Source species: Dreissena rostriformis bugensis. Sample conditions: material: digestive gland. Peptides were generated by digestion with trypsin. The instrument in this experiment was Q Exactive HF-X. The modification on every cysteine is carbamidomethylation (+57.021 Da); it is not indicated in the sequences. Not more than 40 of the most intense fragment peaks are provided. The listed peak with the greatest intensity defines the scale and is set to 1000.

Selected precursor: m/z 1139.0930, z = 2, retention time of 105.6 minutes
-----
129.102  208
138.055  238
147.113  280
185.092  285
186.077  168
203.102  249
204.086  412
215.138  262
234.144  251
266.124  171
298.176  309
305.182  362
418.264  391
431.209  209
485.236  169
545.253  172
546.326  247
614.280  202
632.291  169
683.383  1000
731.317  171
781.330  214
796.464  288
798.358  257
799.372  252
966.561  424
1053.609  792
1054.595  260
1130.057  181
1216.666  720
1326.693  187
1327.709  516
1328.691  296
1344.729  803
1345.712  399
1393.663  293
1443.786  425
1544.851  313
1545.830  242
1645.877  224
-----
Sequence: unknown
Measured neutral mass: 2276.171 Da